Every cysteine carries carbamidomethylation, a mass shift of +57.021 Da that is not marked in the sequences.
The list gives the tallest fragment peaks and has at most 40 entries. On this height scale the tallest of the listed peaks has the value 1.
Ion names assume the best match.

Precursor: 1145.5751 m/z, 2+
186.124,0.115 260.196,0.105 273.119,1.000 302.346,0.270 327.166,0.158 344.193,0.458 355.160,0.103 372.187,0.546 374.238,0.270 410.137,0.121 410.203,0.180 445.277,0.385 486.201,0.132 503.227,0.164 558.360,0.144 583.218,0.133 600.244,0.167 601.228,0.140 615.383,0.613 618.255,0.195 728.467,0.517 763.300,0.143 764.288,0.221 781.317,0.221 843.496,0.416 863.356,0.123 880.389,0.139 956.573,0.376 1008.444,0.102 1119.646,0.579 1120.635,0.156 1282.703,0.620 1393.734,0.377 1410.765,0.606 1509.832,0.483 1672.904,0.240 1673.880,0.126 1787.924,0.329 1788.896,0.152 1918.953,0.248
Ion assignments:
- y2, 260.20
- y3, 374.24
- y4, 445.28
- y5, 558.36
- y6, 615.38
- y7, 728.47
- y8, 843.50
- y9, 956.57
- y10, 1119.65
- y11, 1282.70
- y12, 1410.77
- y13, 1509.83
- y14, 1672.90
- y15, 1787.92
- y16, 1918.95
- b3, 273.12
- b4, 372.19
- b5, 503.23
- b6, 618.26
- b7, 781.32
- b8, 880.39
- b9, 1008.44
- y12-NH3, 1393.73
- b4-NH3, 355.16
- b5-NH3, 486.20
- b6-H2O, 600.24
- b6-NH3, 601.23
- b7-H2O, 763.30
- b7-NH3, 764.29
- b8-NH3, 863.36
- a4, 344.19
- int. MDY, 410.14
Plausible peptides:
1. TGNVMDYVQYYLDLGLANIK - near certain, 99%
Formula: C104H160N24O32S | Explained intensity: 89% | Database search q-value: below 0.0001 | Observed mass: 2289.136 Da

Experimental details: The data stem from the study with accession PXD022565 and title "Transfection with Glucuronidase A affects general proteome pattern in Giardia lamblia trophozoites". The sample is from Giardia duodenalis assemblage B. Recorded for this sample: strain: WBC6; material: trophozoites; genotype: wild type (untransfected); medium: modified TYI-S-33. Digestion protease: trypsin. The fragmentation method was HCD, and the measurements were made on Q Exactive HF.